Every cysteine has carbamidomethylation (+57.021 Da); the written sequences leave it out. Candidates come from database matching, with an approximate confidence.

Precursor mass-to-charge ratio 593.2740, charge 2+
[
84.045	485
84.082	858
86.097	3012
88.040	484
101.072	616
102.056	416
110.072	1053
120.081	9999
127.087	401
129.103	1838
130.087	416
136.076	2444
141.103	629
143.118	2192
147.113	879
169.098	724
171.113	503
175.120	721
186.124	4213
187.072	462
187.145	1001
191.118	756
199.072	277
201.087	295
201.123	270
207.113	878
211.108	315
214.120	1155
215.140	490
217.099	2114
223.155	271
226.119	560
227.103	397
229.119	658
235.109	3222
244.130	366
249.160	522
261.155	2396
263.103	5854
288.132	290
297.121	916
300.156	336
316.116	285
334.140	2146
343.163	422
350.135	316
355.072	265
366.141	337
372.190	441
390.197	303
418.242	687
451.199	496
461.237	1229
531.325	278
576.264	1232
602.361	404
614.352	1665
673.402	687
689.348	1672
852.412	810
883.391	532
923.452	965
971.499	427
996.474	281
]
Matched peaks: 147.113 [y1 +K]; 261.155 [y2 +N]; 390.197 [y3 +E]; 461.237 [y4 +A]; 576.264 [y5 +D]; 689.348 [y6 +L]; 852.412 [y7 +Y]; 923.452 [y8 +A]; 263.103 [b2 +FD]; 334.140 [b3 +A]; 129.103 [y1-H2O]; 130.087 [y1-NH3]; 244.130 [y2-NH3]; 372.190 [y3-H2O]; 235.109 [a2]; 187.072 [int. DA]; 201.087 [int. AE]; 201.123 [int. LD-CO]; 229.119 [int. LD]; 300.156 [int. LDA]; 316.116 [int. DAE]; 350.135 [int. DAY]; 84.045 [imm(E-H2O)]; 84.082 [imm(K-NH3)]; 86.097 [imm(L/I)]; 88.040 [imm(D)]; 102.056 [imm(E)]; 120.081 [imm(F)]; 136.076 [imm(Y)]
Rank 1: FDAYLDAENK
Conf.: 99%
Lower-ranked matches: nothing close
PTMs: none
Monoisotopic mass: 1184.5350 Da
Backbone bonds with an ion: 8 of 9
Protein: Septin-type G domain-containing protein (SMACR_00919, A0A8S8ZRU6)
Residues: 173-182
Taxon: Sordaria macrospora
Precursor neutral mass: 1184.533 Da
Order taken from the database: F1-D2

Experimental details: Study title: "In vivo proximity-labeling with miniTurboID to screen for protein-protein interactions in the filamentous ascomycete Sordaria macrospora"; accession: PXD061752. This sample is of Sordaria macrospora origin. Experimental condition: material: mycelium, biotin affinity-enriched proteins; medium: Biomalt maize medium. The peptides come from proteins digested with trypsin. MS used: Q Exactive HF. Note that fragments of known charge are reported as if singly charged.